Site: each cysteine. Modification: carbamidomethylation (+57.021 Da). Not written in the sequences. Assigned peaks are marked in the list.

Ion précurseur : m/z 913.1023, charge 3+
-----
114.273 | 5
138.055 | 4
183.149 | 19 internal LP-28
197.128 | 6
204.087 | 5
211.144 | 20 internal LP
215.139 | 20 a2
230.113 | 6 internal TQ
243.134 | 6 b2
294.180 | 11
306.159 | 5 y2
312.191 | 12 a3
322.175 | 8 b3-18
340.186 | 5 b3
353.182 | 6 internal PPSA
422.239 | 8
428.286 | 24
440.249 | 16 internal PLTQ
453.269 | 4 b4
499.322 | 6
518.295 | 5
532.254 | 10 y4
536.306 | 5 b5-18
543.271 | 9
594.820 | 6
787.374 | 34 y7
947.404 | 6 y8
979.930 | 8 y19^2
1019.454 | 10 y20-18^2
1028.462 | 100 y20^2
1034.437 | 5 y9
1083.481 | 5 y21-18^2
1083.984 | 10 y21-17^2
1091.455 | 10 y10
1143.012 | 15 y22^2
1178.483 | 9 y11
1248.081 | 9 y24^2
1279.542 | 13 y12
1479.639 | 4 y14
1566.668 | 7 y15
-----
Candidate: ELPLTQPPSAHSSITSGSCPGTPEMR - 99%
Modified residues: only the fixed ones | Theoretical neutral mass: 2736.2847 Da | Matched intensity: 81% | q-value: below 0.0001 | Measured neutral mass: 2736.285 Da | Order not shown by the fragments: E1-L2, T5-Q6, P8-H11, S13-I14, P20-T22, P23-E24, M25-R26

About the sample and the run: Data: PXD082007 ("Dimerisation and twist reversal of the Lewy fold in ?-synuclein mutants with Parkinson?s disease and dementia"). The sample was obtained from Homo sapiens. Sample details: material: brain; extract: sarkosyl-insoluble fraction; clinical group: Parkinson's disease; method: label-free LC-MS/MS, Q Exactive Plus. The protease here was trypsin. Fragmentation | HCD.